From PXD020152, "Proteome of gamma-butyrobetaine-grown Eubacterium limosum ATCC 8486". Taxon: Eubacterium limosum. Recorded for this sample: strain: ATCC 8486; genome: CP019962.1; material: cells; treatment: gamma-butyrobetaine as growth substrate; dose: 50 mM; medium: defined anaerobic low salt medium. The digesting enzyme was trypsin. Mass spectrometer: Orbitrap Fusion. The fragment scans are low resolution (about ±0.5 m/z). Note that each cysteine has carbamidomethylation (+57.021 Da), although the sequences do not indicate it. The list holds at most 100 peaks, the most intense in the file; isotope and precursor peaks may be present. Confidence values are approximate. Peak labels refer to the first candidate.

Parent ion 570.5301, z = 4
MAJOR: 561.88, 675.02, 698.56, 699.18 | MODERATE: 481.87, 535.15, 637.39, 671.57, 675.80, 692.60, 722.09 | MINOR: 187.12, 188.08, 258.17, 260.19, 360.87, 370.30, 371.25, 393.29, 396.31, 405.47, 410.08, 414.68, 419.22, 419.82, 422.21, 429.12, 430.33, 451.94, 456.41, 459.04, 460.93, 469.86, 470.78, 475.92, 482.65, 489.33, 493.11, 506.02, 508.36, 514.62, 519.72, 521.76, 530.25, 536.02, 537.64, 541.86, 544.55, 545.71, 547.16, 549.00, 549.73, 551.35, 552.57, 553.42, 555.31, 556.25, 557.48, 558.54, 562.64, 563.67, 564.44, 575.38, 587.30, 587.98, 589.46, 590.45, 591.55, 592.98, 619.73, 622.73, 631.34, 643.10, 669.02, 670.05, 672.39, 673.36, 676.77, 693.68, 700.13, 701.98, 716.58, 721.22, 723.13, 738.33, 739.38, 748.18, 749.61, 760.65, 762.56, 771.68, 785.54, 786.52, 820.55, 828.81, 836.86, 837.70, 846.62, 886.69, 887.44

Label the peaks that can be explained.
589.46 y5, 643.10 y11^2+, 671.57 y12^2+, 722.09 y13^2+, 481.87 y13^3+, 637.39 y17^3+, 675.02 y18^3+, 698.56 y19^3+, 187.12 b2, 258.17 b3, 738.33 b7, 692.60 y19-18^3+, 590.45 y5 M+1

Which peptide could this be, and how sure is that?
DAAIHTEVTGSDHCPVSIEIK
ID confidence: confident, 99%